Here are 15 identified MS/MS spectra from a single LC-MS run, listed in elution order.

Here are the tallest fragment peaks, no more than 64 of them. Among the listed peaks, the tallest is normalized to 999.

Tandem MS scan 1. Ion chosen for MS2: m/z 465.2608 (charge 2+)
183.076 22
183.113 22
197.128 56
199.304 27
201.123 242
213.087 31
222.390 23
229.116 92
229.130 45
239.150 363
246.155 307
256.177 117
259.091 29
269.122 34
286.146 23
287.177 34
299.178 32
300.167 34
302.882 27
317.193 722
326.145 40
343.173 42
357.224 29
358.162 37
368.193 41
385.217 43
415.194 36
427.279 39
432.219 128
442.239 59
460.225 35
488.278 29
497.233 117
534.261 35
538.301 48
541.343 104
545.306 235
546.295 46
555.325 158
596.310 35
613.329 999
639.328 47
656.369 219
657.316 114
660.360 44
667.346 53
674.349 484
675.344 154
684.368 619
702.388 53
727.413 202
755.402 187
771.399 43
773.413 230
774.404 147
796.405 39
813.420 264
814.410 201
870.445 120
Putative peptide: VRELDAAR
Confidence: confident, 99%
Next best: none
Mods: none; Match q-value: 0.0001; Neutral mass: 928.507 Da
Interpreted peaks: [(613.329, "b5"), (317.193, "y3"), (684.368, "b6"), (674.349, "y6"), (239.150, "b2-NH3"), (246.155, "y2"), (813.420, "y7-NH3"), (201.123, "internal LD-CO"), (545.306, "y5"), (656.369, "a6"), (727.413, "a7"), (755.402, "b7"), (432.219, "y4"), (256.177, "b2"), (657.316, "y6-NH3"), (229.116, "internal LD"), (667.346, "b6-NH3"), (229.130, "y2-NH3"), (385.217, "b3"), (368.193, "b3-NH3"), (358.162, "internal ELD"), (415.194, "y4-NH3"), (596.310, "b5-NH3"), (300.167, "y3-NH3"), (357.224, "a3")]

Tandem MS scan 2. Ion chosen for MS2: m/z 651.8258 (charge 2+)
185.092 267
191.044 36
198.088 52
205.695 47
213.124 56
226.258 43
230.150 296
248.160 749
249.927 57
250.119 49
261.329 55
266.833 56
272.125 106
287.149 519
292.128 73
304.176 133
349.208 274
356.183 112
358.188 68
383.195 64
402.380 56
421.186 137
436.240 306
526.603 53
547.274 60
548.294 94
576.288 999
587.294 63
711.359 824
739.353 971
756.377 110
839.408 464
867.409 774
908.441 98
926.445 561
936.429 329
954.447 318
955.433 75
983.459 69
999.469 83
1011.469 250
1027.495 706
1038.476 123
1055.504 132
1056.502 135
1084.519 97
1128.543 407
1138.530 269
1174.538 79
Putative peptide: FRASNYQSTTK
Confidence: confident, 99%
Next best: none
Mods: none; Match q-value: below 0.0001; Neutral mass: 1301.637 Da
Interpreted peaks: [(576.288, "b5"), (739.353, "b6"), (711.359, "a6"), (867.409, "b7"), (248.160, "y2"), (926.445, "a8"), (287.149, "b2-NH3"), (936.429, "b8-H2O"), (954.447, "b8"), (436.240, "y4"), (230.150, "y2-H2O"), (349.208, "y3"), (1138.530, "b10-H2O"), (304.176, "b2"), (548.294, "a5"), (999.469, "y9"), (292.128, "internal YQ"), (358.188, "b3-NH3"), (547.274, "y5-NH3")]

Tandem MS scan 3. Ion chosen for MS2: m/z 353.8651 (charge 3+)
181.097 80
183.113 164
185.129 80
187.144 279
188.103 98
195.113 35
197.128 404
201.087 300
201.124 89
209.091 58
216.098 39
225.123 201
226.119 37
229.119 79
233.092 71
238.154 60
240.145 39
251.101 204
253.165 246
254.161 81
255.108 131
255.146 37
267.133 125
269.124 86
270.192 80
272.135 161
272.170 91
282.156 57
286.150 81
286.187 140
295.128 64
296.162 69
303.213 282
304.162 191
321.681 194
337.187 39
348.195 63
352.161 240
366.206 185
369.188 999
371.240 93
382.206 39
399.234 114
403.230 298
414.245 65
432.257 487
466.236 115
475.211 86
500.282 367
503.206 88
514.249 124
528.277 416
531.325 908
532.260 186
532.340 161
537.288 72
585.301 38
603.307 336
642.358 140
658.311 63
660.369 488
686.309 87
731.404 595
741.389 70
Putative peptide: NTLAEVERK
Confidence: confident, 99%
Next best: none
Mods: none; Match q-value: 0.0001; Neutral mass: 1058.573 Da
Interpreted peaks: [(531.325, "y4"), (731.404, "y6"), (660.369, "y5"), (432.257, "y3"), (303.213, "y2"), (321.681, "y5-H2O 2+"), (366.206, "y6 2+"), (286.187, "y2-NH3"), (642.358, "y5-H2O"), (188.103, "a2"), (414.245, "y3-H2O"), (216.098, "b2"), (382.206, "b4-H2O")]

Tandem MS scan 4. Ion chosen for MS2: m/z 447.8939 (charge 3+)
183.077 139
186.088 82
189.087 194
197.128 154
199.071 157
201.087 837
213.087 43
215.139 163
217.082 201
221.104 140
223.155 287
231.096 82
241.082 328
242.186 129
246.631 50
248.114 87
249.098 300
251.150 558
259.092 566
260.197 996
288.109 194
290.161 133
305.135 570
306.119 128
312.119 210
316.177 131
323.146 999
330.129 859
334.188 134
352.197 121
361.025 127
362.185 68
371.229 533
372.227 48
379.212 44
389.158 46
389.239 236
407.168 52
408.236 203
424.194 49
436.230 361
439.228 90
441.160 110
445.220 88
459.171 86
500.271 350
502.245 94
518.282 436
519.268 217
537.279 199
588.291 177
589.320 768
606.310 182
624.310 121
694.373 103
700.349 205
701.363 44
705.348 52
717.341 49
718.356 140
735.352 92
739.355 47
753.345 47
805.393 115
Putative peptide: GQHLTSEAEEIK
Confidence: confident, 99%
Next best: none
Mods: none; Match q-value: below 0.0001; Neutral mass: 1340.660 Da
Interpreted peaks: [(323.146, "b3"), (260.197, "y2"), (330.129, "internal EAE"), (201.087, "internal EA"), (589.320, "y5"), (305.135, "b3-H2O"), (259.092, "internal EE"), (251.150, "internal HL"), (371.229, "y3-H2O"), (518.282, "y4"), (436.230, "b4"), (500.271, "y4-H2O"), (241.082, "internal EE-H2O"), (223.155, "internal HL-CO"), (389.239, "y3"), (519.268, "b5-H2O"), (312.119, "internal EAE-H2O"), (700.349, "y6-H2O"), (408.236, "a4"), (217.082, "internal SE"), (537.279, "b5"), (189.087, "internal TS"), (215.139, "internal LT"), (199.071, "internal SE-H2O"), (197.128, "internal LT-H2O"), (718.356, "y6"), (183.077, "internal EA-H2O"), (334.188, "internal HLT-H2O"), (242.186, "y2-H2O"), (306.119, "b3-NH3"), (624.310, "b6"), (352.197, "internal HLT"), (805.393, "y7"), (439.228, "internal HLTS"), (459.171, "internal EAEE"), (231.096, "internal EE-CO"), (186.088, "b2"), (753.345, "b7")]

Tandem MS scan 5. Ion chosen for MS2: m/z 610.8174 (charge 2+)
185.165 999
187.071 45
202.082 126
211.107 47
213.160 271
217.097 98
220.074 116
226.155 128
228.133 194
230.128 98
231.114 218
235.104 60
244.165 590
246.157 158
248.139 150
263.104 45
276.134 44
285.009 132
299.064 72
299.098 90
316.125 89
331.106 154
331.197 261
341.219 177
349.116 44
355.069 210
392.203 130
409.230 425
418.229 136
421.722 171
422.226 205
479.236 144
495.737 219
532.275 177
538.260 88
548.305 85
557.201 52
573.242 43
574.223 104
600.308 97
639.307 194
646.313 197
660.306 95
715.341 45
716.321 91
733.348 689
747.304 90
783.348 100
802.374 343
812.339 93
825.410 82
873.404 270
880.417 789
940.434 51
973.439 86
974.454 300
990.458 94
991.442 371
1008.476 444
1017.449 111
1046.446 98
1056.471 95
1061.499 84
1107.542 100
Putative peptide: IVQFSNNSSPK
Confidence: confident, 99%
Next best: none
Mods: none; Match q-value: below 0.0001; Neutral mass: 1219.620 Da
Interpreted peaks: [(185.165, "a2"), (880.417, "y8"), (733.348, "y7"), (244.165, "y2"), (1008.476, "y9"), (991.442, "y9-NH3"), (213.160, "b2"), (873.404, "b8-NH3"), (331.197, "y3"), (495.737, "y9-H2O 2+"), (646.313, "y6"), (228.133, "internal VQ"), (341.219, "b3"), (532.275, "y5"), (248.139, "internal QF-CO"), (418.229, "y4"), (226.155, "y2-H2O"), (202.082, "internal SN"), (1107.542, "y10"), (990.458, "y9-H2O"), (716.321, "y7-NH3"), (316.125, "internal SNN"), (715.341, "y7-H2O"), (276.134, "internal QF")]
Probable second peptide in the scan: C[Carbamidomethyl]STAYTEYAR (2+, m/z 611.26): y2 246.157, b3 349.116, y4 538.260, y5 639.307, y6 802.374, y8 974.454

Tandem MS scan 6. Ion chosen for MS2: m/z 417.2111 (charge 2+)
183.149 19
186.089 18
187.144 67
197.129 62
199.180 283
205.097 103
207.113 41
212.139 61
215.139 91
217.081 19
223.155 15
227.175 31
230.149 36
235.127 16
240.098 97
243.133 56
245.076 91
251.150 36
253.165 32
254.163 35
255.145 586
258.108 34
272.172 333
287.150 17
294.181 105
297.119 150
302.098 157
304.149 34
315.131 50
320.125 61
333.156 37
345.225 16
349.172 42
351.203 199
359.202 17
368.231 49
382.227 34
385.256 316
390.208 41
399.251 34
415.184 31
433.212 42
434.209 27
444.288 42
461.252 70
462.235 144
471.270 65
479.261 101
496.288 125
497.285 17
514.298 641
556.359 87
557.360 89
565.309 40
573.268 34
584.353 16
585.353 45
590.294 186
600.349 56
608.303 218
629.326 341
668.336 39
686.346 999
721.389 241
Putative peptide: FGDELPR
Confidence: confident, 99%
Next best: none
Mods: none; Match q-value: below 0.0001; Neutral mass: 832.408 Da
Interpreted peaks: [(686.346, "y6"), (514.298, "y4"), (255.145, "y2-NH3"), (629.326, "y5"), (272.172, "y2"), (385.256, "y3"), (302.098, "internal GDE"), (496.288, "y4-H2O"), (205.097, "b2"), (215.139, "internal EL-CO"), (245.076, "internal DE"), (320.125, "b3"), (243.133, "internal EL"), (368.231, "y3-NH3"), (668.336, "y6-H2O"), (254.163, "y2-H2O"), (415.184, "internal GDEL"), (217.081, "internal DE-CO")]
Probable second peptide in the scan: LLEQGFK (2+, m/z 417.74): b2 227.175, y2 294.181, y3 351.203, y4 479.261, y5 608.303, y6 721.389

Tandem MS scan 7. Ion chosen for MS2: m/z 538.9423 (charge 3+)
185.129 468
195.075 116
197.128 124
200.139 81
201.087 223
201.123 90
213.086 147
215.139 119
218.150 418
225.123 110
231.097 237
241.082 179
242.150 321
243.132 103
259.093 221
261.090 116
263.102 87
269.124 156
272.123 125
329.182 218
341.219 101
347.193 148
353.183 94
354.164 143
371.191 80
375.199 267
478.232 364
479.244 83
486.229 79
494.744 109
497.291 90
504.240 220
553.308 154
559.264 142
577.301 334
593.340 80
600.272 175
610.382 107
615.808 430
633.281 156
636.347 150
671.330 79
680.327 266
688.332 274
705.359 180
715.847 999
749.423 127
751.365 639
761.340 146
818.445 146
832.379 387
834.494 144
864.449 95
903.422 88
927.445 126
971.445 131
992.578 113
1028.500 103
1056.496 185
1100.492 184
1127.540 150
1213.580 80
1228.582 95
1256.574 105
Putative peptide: LAAELERAQEEAER
Confidence: confident, 99%
Next best: none
Mods: none; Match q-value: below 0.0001; Neutral mass: 1613.805 Da
Interpreted peaks: [(715.847, "y12 2+"), (751.365, "y13 2+"), (185.129, "b2"), (615.808, "y10 2+"), (832.379, "y7"), (375.199, "y3"), (680.327, "y11 2+"), (504.240, "y4"), (1100.492, "y9-NH3"), (633.281, "y5"), (761.340, "y6"), (559.264, "y9 2+"), (971.445, "y8-NH3"), (272.123, "internal AAE"), (494.744, "y8 2+"), (1213.580, "y10-NH3"), (486.229, "y4-H2O"), (671.330, "y11-H2O 2+")]

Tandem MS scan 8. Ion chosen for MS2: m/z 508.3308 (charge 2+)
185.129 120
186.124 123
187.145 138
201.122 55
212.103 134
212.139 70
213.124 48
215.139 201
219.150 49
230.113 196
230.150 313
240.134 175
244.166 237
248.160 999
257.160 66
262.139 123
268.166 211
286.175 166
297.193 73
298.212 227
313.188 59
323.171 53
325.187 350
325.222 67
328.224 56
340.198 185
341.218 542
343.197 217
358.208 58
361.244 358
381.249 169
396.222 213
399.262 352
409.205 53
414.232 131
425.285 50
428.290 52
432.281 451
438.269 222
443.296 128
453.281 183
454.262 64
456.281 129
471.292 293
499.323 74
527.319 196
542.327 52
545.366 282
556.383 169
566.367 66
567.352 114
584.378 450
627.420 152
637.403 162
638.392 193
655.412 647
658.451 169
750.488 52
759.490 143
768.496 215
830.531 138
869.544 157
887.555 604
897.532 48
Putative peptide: KGATILALTK
Confidence: confident, 99%
Next best: none
Mods: none; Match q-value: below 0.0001; Neutral mass: 1014.647 Da
Interpreted peaks: [(248.160, "y2"), (655.412, "b7"), (887.555, "y9"), (432.281, "y4"), (584.378, "b6"), (361.244, "y3"), (399.262, "internal ATIL"), (230.150, "y2-H2O"), (471.292, "b5"), (545.366, "y5"), (298.212, "internal ILA"), (343.197, "internal GATI"), (768.496, "b8"), (268.166, "internal ATI-H2O"), (215.139, "internal TI"), (230.113, "internal GAT"), (638.392, "b7-NH3"), (340.198, "b4-H2O"), (453.281, "b5-H2O"), (240.134, "b3-NH3"), (556.383, "a6"), (658.451, "y6"), (286.175, "internal ATI"), (637.403, "b7-H2O"), (869.544, "b9"), (627.420, "a7"), (759.490, "y7"), (187.145, "internal TI-CO"), (830.531, "y8"), (212.103, "internal GAT-H2O"), (443.296, "a5"), (186.124, "b2"), (185.129, "internal LA"), (567.352, "b6-NH3"), (499.323, "precursor-H2O 2+"), (566.367, "b6-H2O"), (257.160, "b3"), (454.262, "b5-NH3"), (358.208, "b4"), (328.224, "internal TIL"), (750.488, "b8-H2O")]

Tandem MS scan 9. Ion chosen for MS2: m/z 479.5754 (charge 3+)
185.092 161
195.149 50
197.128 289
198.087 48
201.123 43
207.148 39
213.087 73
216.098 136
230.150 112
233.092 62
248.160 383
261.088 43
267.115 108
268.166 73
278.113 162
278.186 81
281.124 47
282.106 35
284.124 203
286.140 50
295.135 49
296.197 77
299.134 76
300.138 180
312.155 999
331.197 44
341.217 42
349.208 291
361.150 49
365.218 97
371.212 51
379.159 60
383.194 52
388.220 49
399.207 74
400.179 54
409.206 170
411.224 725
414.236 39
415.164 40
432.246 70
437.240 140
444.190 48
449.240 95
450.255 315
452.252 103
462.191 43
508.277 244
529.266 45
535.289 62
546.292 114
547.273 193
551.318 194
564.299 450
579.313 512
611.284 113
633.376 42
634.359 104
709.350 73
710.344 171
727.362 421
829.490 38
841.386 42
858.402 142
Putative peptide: VPVDPAMYNTTTK
Confidence: confident, 98%
Next best: none
Mods: none; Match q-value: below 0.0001; Neutral mass: 1435.704 Da
Interpreted peaks: [(312.155, "internal PVD"), (411.224, "b4"), (579.313, "b6"), (564.299, "y5"), (727.362, "y6"), (248.160, "y2"), (450.255, "y4"), (349.208, "y3"), (197.128, "b2"), (508.277, "b5"), (284.124, "internal DPA"), (551.318, "a6"), (547.273, "y5-NH3"), (300.138, "internal PAM"), (409.206, "internal PVDP"), (278.113, "internal YN"), (185.092, "internal DP-CO"), (858.402, "y7"), (216.098, "internal NT"), (546.292, "y5-H2O"), (611.284, "internal PVDPAM"), (230.150, "y2-H2O"), (278.186, "b3-H2O"), (296.197, "b3"), (709.350, "y6-H2O"), (213.087, "internal DP"), (432.246, "y4-H2O"), (379.159, "internal YNT"), (383.194, "internal VDPA"), (361.150, "internal YNT-H2O"), (198.087, "internal NT-H2O"), (331.197, "y3-H2O"), (415.164, "internal DPAM")]

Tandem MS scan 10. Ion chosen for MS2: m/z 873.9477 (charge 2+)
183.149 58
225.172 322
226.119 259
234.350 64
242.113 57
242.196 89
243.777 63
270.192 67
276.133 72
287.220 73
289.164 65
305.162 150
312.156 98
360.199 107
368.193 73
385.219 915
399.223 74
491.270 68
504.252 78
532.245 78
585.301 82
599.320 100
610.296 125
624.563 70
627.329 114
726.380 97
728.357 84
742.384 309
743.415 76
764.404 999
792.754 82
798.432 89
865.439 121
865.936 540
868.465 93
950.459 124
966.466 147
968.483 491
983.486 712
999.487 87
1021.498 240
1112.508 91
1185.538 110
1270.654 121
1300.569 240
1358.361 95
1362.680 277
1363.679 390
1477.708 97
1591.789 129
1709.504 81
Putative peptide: RIDNQVAADATAAQFR
Confidence: fairly confident, 90%
Next best: none
Mods: none; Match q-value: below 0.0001; Neutral mass: 1745.881 Da
Interpreted peaks: [(764.404, "y7"), (385.219, "b3"), (983.486, "b9"), (1363.679, "y13 iso1"), (1362.680, "y13"), (1021.498, "y10"), (305.162, "y2-NH3"), (966.466, "b9-NH3"), (610.296, "b5-NH3"), (950.459, "y9"), (865.439, "precursor-NH3 2+"), (627.329, "b5"), (1477.708, "y14"), (726.380, "b6"), (868.465, "b8"), (242.196, "a2"), (504.252, "y4-NH3"), (368.193, "b3-NH3"), (276.133, "internal QF"), (270.192, "b2")]

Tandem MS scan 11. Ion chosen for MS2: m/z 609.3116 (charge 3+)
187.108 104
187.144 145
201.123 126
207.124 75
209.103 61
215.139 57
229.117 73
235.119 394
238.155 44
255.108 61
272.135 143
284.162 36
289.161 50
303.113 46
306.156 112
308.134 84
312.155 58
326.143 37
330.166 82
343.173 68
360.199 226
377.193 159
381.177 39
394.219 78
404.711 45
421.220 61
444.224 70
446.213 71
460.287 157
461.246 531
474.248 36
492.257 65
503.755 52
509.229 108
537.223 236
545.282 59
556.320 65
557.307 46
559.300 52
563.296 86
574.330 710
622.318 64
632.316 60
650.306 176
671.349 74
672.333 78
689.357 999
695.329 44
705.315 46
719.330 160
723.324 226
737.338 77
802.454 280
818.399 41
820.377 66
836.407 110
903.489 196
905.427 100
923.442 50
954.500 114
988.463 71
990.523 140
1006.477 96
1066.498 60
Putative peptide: SVPHAAC[Carbamidomethyl]LSTLDLTANR
Confidence: confident, 99%
Next best: none
Mods: carbamidomethylation on C7; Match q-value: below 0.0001; Neutral mass: 1824.913 Da
Interpreted peaks: [(689.357, "y6"), (574.330, "y5"), (461.246, "y4"), (235.119, "internal PH"), (537.223, "internal PHAAC[Carbamidomethyl]"), (723.324, "b7"), (360.199, "y3"), (903.489, "y8"), (650.306, "internal PHAAC[Carbamidomethyl]L"), (377.193, "internal PHAA"), (187.144, "internal TL-CO"), (272.135, "y2-NH3"), (990.523, "y9"), (201.123, "internal LS"), (306.156, "internal PHA"), (836.407, "b8"), (187.108, "b2"), (905.427, "b9-H2O"), (1006.477, "b10-H2O"), (563.296, "b6"), (330.166, "internal TLD"), (672.333, "y6-NH3"), (207.124, "internal PH-CO"), (671.349, "y6-H2O"), (229.117, "internal LD"), (444.224, "y4-NH3"), (343.173, "y3-NH3"), (556.320, "y5-H2O"), (492.257, "b5"), (421.220, "b4"), (209.103, "internal HA"), (632.316, "y11 2+"), (545.282, "b6-H2O"), (312.155, "internal TLD-H2O"), (215.139, "internal TL"), (923.442, "b9"), (289.161, "y2"), (705.315, "b7-H2O"), (557.307, "y5-NH3"), (303.113, "internal AAC[Carbamidomethyl]"), (695.329, "a7"), (818.399, "b8-H2O"), (474.248, "b5-H2O"), (284.162, "b3")]

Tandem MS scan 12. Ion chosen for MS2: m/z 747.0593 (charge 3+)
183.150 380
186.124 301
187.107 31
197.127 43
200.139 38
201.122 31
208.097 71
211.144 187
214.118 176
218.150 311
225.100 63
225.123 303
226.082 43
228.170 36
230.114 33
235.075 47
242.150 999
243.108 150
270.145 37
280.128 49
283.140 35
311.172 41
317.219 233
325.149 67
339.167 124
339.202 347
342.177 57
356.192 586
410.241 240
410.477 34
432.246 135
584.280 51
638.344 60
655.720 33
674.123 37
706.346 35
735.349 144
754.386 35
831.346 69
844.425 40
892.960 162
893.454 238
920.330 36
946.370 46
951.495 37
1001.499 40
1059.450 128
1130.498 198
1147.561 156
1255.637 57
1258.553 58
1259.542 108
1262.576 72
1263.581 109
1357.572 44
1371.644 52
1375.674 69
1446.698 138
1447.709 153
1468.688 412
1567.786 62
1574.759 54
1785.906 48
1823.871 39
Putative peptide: LQNVPLQALDEERDSVDVAK
Confidence: confident, 99%
Next best: none
Mods: none; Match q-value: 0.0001; Neutral mass: 2238.156 Da
Interpreted peaks: [(242.150, "b2"), (356.192, "b3"), (183.150, "internal PL-CO"), (339.202, "internal PLQ"), (218.150, "y2"), (225.123, "b2-NH3"), (186.124, "internal NV-CO"), (410.241, "internal PLQA"), (893.454, "y16 2+ iso1"), (317.219, "y3"), (211.144, "internal PL"), (214.118, "internal NV"), (892.960, "y16 2+"), (1147.561, "y10"), (1447.709, "y13 iso1"), (243.108, "internal QN"), (1446.698, "y13"), (432.246, "y4"), (339.167, "b3-NH3"), (1263.581, "y11 iso1"), (1262.576, "y11"), (1375.674, "y12"), (342.177, "internal QNV"), (1574.759, "y14"), (197.127, "internal VP"), (311.172, "internal NVP"), (844.425, "y15 2+"), (1001.499, "y9-NH3"), (200.139, "y2-H2O"), (201.122, "y2-NH3"), (187.107, "internal SV")]

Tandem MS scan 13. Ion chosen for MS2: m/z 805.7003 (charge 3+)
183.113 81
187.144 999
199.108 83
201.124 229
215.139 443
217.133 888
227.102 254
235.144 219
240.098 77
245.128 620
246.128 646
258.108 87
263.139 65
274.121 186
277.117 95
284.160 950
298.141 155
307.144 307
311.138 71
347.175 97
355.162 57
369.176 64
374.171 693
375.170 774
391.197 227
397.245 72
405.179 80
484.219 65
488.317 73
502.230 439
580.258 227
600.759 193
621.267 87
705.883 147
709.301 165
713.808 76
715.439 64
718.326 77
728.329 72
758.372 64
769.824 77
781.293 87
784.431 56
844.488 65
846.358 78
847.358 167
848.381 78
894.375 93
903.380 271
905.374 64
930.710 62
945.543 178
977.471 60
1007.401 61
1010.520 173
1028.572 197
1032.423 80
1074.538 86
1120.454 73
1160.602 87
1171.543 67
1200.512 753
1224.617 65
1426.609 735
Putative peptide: TLC[Carbamidomethyl]IPFEQPEPAEGHEC[Carbamidomethyl]IC[Carbamidomethyl]K
Confidence: confident, 99%
Next best: none
Mods: carbamidomethylation on C3, carbamidomethylation on C17 and carbamidomethylation on C19; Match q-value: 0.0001; Neutral mass: 2414.079 Da
Interpreted peaks: [(187.144, "a2"), (375.170, "b3"), (1200.512, "y10"), (1426.609, "y12"), (374.171, "internal PFE"), (215.139, "b2"), (502.230, "internal PFEQ"), (307.144, "y2"), (903.380, "y7"), (580.258, "y4"), (600.759, "y10 2+"), (709.301, "y5"), (298.141, "internal EPA"), (347.175, "a3"), (621.267, "internal PAEGHE"), (258.108, "internal AEG"), (1032.423, "y8"), (405.179, "internal FEQ"), (846.358, "y6"), (240.098, "internal AEG-H2O"), (713.808, "y12 2+"), (728.329, "internal PFEQPE"), (355.162, "internal EQP")]

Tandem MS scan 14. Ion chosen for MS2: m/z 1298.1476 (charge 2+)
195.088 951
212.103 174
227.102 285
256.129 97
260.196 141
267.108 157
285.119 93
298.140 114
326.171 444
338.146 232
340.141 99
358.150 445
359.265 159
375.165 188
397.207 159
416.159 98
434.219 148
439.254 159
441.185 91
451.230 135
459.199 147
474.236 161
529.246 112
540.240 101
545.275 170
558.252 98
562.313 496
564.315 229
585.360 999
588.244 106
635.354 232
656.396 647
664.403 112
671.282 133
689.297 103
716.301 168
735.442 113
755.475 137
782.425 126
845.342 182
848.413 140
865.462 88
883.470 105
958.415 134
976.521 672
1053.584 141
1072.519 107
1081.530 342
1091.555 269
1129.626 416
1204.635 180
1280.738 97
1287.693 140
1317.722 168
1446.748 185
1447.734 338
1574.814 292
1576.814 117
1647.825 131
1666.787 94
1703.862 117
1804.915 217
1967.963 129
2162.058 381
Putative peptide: SSVSGGTMLQTVC[Carbamidomethyl]GTPNYVAPEVLK
Confidence: fairly confident, 90%
Next best: none
Mods: carbamidomethylation on C13; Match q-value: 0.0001; Neutral mass: 2594.281 Da
Interpreted peaks: [(585.360, "y5"), (656.396, "y6"), (326.171, "internal PEV"), (1129.626, "y10"), (1447.734, "y13"), (375.165, "internal PNY"), (545.275, "internal PNYVA"), (474.236, "internal TMLQ"), (359.265, "y3"), (439.254, "internal PEVL"), (397.207, "internal VAPE"), (260.196, "y2"), (1287.693, "y12"), (755.475, "y7"), (1647.825, "y15"), (298.140, "internal APE"), (689.297, "b8-H2O"), (416.159, "internal C[Carbamidomethyl]GTP"), (558.252, "b7-H2O"), (256.129, "b3-H2O")]

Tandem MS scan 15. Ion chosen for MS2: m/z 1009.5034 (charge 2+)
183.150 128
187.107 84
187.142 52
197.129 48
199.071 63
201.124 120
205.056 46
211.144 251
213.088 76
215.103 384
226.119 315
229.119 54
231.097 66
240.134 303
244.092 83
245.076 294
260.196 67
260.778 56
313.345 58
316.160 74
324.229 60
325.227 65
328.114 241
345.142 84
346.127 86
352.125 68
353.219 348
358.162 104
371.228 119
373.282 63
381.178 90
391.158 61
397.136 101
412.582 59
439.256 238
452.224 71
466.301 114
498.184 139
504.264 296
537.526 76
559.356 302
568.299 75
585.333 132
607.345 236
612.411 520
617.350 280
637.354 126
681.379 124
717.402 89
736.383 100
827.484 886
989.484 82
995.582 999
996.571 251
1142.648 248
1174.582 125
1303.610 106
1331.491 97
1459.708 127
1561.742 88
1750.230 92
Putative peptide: VDETSTQDFPAPLLDELK
Confidence: fairly confident, 90%
Next best: none
Mods: none; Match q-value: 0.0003; Neutral mass: 2016.992 Da
Interpreted peaks: [(995.582, "y9"), (827.484, "y7"), (215.103, "b2"), (504.264, "y4"), (617.350, "y5"), (1142.648, "y10"), (328.114, "internal DET-H2O"), (439.256, "internal PLLD"), (607.345, "internal PAPLLD"), (681.379, "internal PLLDEL"), (371.228, "y3-H2O"), (358.162, "internal LDE"), (346.127, "internal DET"), (345.142, "internal TQD"), (187.107, "a2"), (568.299, "internal PLLDE"), (260.196, "y2"), (391.158, "internal QDF"), (324.229, "internal PLL")]

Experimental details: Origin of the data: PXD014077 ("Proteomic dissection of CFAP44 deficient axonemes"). The origin of the sample is Leishmania mexicana MHOM/GT/2001/U1103. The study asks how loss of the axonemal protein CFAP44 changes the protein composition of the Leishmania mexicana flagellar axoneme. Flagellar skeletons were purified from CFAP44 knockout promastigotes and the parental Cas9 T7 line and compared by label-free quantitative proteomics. Sample details: strain: MHOM/GT/2001/U1103 Cas9 T7; material: flagellar skeletons (axonemes) of promastigotes; genotype: parental (Cas9 T7); extract: detergent- and salt-insoluble flagellar skeleton fraction. Enzymatic digestion was performed using trypsin. Precursors were fragmented using HCD; instrument: Q Exactive.